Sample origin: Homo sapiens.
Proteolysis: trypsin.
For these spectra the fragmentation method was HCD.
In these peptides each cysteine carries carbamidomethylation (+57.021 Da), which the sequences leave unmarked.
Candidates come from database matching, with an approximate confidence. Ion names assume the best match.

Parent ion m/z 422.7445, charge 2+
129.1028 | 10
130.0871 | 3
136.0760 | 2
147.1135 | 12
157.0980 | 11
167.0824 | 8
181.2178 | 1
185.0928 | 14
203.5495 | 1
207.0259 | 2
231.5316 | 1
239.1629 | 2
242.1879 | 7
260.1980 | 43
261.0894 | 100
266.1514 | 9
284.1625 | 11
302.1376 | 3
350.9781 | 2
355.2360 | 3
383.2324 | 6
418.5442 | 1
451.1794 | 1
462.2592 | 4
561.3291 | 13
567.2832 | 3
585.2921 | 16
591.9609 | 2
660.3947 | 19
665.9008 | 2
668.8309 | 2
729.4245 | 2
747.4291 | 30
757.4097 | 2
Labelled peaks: 147.1135 [y(1) +K]; 260.1980 [y(2) +L]; 462.2592 [y(4) +SD]; 561.3291 [y(5) +V]; 660.3947 [y(6) +V]; 747.4291 [y(7) +S]; 185.0928 [b(2) +PS]; 284.1625 [b(3) +V]; 383.2324 [b(4) +V]; 585.2921 [b(6) +SD]; 129.1028 [y(1)-18]; 130.0871 [y(1)-17]; 242.1879 [y(2)-18]; 729.4245 [y(7)-18]; 167.0824 [b(2)-18]; 266.1514 [b(3)-18]; 567.2832 [b(6)-18]; 157.0980 [a(2)]; 355.2360 [a(4)]; 302.1376 [internal VSD]
Proposed peptide: PSVVSDLK
Confidence: 99%
Elemental formula: C37H65N9O13 | Monoisotopic mass: 843.4702 Da | Intensity explained: 65% | Neutral mass: 843.474 Da